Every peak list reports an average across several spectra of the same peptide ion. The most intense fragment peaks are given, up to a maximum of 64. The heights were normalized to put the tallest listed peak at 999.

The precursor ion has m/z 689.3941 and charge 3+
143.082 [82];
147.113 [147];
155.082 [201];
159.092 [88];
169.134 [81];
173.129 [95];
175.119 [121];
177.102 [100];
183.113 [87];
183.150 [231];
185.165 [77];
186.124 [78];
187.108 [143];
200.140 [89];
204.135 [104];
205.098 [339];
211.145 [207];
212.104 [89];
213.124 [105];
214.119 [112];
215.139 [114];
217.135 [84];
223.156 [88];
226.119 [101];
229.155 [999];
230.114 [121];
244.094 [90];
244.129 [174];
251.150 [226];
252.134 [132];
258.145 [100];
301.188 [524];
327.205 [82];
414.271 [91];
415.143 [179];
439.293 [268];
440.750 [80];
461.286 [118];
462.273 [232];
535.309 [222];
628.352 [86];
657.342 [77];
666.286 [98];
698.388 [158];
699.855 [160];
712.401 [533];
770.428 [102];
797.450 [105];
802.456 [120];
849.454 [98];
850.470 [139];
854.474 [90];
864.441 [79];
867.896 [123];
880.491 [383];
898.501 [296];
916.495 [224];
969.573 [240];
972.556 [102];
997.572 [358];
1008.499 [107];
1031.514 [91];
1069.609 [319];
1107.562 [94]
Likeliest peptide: IAREEVVTVPGLGSMLLPGK [very strong, 99%]
Modifications: none
Formula: C92H160N24O27S
Theoretical neutral mass: 2065.1605 Da
Matched intensity: 34%
Cleavages seen: 10 of 19
Protein: Endoglucanase (bcsZ, P37651)
Species: Escherichia coli
Stretches of unproven order: I1-V6, G11-L12, G13-L16
Peaks accounted for: {"y1": 147.113, "y2-H2O": 186.124, "y2-NH3": 187.108, "y2": 204.135, "LGS internal": 258.145, "y3": 301.188, "y4": 414.271, "b8-H2O 2+": 440.750, "y11 2+": 535.309, "b6": 698.388, "b7": 797.450, "y8": 802.456, "y17-H2O 2+": 854.474, "b8-H2O": 880.491, "b8": 898.501, "a9": 969.573, "y10": 972.556, "b9": 997.572, "y11": 1069.609}

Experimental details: The origin of the sample is Escherichia coli. Dissociation method: HCD.